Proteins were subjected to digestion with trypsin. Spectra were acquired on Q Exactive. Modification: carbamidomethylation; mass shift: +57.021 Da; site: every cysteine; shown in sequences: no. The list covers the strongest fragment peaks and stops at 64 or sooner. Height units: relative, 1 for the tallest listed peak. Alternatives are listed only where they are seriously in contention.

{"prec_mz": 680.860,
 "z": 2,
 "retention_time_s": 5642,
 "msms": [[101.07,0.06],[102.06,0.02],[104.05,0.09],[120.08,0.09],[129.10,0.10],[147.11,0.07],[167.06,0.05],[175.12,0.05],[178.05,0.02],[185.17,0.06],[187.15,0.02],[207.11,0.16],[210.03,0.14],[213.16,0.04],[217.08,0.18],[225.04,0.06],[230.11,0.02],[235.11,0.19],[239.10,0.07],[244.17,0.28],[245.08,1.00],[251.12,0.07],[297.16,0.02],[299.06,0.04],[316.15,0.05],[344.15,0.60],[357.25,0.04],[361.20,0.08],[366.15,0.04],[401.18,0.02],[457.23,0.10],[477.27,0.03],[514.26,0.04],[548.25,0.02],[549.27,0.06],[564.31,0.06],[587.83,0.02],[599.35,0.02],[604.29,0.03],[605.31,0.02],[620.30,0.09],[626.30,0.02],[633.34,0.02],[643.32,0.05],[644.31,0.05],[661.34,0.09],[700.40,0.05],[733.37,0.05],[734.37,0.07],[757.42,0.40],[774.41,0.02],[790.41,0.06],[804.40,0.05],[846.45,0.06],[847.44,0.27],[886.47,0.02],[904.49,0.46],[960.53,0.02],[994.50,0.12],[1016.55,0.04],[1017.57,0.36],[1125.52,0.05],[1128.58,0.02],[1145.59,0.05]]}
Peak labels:
147.11,y1
244.17,y2
357.25,y3
599.35,y5
700.40,y6
757.42,y7
904.49,y8
1017.57,y9
245.08,b2
344.15,b3
457.23,b4
604.29,b5
129.10,y1-H2O
217.08,a2
316.15,a3
185.17,VL-CO internal
213.16,VL internal
401.18,GTNQ internal
101.07,Q immonium
102.06,E immonium
120.08,F immonium
Candidates:
#1 DEVLFGTNQLPK, probability 0.99
Chemical formula: C61H97N15O20; Monoisotopic mass: 1359.7034 Da; Explained intensity: 61%; Cleavages seen: 9 of 11; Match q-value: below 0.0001; Residues the ladder does not order: D1-E2, N8-Q9
Probable second peptide in the scan: SFMFGGLASGETR, charge 2, m/z 680.32; its peaks: y1 175.12, b2 235.11, b3 366.15, y5 549.27, y6 620.30, y8 790.41, y10 994.50